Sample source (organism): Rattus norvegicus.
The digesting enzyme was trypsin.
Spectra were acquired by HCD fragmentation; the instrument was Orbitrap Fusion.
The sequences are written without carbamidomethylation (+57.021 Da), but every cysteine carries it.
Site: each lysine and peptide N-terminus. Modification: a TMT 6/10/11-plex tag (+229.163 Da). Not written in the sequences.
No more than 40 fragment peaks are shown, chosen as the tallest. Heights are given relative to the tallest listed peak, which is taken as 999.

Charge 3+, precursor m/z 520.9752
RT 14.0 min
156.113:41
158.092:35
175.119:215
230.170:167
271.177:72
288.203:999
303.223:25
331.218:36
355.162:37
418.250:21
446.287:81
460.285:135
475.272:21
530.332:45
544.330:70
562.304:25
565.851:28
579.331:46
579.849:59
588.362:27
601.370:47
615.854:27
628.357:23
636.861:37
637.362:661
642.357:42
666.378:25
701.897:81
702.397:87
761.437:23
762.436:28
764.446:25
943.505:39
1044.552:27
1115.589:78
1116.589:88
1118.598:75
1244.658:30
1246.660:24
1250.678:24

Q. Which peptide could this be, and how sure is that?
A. TSGSKPAADIR [secure]

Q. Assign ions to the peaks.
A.
- y1-NH3+, 158.092
- y1+, 175.119
- intact tag, 230.170
- y2-NH3+, 271.177
- y2+, 288.203
- a1+, 303.223
- b1+, 331.218
- internal-PAAD, 355.162
- b2+, 418.250
- b5++, 460.285
- b3+, 475.272
- b7++, 544.330
- b4+, 562.304
- b8++, 579.849
- y10++, 615.854
- b9-H2O++, 628.357
- b9++, 637.362
- y6+, 642.357